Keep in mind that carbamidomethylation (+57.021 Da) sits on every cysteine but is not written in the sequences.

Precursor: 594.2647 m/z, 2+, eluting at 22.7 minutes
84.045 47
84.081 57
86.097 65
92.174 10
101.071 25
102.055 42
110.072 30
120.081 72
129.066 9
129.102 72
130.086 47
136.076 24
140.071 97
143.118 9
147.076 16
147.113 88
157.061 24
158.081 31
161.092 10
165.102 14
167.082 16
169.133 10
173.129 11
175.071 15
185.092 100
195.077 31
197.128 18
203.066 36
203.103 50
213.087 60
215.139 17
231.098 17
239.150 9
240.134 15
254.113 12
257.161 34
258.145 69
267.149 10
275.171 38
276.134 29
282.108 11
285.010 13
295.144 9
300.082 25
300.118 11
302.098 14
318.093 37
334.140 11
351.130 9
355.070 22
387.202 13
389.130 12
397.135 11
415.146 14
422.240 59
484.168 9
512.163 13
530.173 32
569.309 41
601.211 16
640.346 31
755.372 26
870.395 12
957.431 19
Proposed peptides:
#1 ETSDDAFFQK, probability 99%
Modified residues: none
Formula: C52H74N12O20
Matched intensity: 58%
Protein match: Lipoprotein NlpI (nlpI, B6ENE7)
Position in protein: 211-220
Species: Aliivibrio salmonicida
Residues whose order the peaks leave open: E1-T2
Fragment ions:
m/z 84.045: Imm-E-H2O
m/z 84.081: Imm-K-NH3
m/z 101.071: Imm-Q
m/z 102.055: a1
m/z 120.081: Imm-F
m/z 129.102: y1-H2O
m/z 130.086: y1-NH3
m/z 147.113: y1
m/z 203.103: a2
m/z 213.087: b2-H2O
m/z 231.098: b2
m/z 257.161: y2-H2O
m/z 258.145: y2-NH3
m/z 275.171: y2
m/z 300.082: SDD-H2O internal
m/z 300.118: b3-H2O
m/z 302.098: DDA internal
m/z 318.093: SDD internal
m/z 334.140: DAF internal
m/z 389.130: SDDA internal
m/z 415.146: b4-H2O
m/z 422.240: y3
m/z 530.173: b5-H2O
m/z 569.309: y4
m/z 601.211: b6-H2O
m/z 640.346: y5
m/z 755.372: y6
m/z 870.395: y7
m/z 957.431: y8

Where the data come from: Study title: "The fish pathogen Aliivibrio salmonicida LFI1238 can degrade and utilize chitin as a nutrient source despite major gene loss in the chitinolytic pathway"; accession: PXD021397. Sample organism: Aliivibrio salmonicida LFI1238. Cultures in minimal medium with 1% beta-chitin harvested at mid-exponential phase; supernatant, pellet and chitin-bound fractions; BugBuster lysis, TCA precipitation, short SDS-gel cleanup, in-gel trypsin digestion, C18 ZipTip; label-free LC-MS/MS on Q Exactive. Recorded for this sample: strain: LFI1238; medium: minimal medium with 1% beta-chitin as sole carbon source; time: mid-exponential phase. The digesting enzyme was trypsin. How were the spectra acquired? On Q Exactive, using HCD.